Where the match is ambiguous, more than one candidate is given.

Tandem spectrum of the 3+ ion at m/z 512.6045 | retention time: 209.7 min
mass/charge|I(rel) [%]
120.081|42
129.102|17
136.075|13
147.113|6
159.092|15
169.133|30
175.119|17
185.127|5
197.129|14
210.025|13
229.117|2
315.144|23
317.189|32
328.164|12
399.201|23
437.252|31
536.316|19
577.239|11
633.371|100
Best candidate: WQFDINVPVVYR (confidence 99%)
Molecular formula: C74H106N18O18
Calculated mass: 1534.7932 Da
Intensity explained: 82%
Backbone bonds with an ion: 6 of 11
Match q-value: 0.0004
Protein: Transporter (PP_2853, Q88IZ6)
Location: 185-196
Protein's organism: Pseudomonas putida
Matched peaks:
F immonium: 120.081
Y immonium: 136.075
W immonium: 159.092
int VP-CO: 169.133
y1: 175.119
int VP: 197.129
int DI: 229.117
b2: 315.144
y5²⁺: 317.189
y3: 437.252
y4: 536.316
b4: 577.239
y5: 633.371

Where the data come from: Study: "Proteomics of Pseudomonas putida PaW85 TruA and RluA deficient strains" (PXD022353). The sample was sourced from Pseudomonas putida KT2440. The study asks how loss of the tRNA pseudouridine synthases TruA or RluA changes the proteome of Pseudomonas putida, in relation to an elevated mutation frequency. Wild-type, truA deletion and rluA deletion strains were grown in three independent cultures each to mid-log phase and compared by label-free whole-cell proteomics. Protease for the digest: trypsin. Measurements were performed with LTQ Orbitrap XL as the instrument.